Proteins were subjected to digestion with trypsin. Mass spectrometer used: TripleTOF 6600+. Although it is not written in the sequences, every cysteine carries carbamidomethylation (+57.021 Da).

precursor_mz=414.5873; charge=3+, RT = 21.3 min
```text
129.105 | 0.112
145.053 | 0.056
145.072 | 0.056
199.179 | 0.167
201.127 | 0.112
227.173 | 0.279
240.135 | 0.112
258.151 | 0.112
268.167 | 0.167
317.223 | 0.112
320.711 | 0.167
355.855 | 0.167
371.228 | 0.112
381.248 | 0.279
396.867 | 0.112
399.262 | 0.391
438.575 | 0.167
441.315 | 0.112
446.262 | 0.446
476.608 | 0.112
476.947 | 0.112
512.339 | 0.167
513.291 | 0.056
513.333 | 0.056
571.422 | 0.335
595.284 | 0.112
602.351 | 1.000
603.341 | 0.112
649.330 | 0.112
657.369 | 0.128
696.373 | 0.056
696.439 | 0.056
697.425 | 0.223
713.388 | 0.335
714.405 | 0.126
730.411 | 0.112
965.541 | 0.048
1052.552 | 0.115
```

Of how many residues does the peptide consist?
Its length is 12 residues.

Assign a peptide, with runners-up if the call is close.
1. ILATLQGVEAVK - confident

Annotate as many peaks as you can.
317.223 = y3, 446.262 = y4, 602.351 = y6, 730.411 = y7, 227.173 = b2, 399.262 = b4, 512.339 = b5, 697.425 = b7, 713.388 = y7-17, 381.248 = b4-18, 199.179 = a2

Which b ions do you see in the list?
b2, b4, b5 and b7.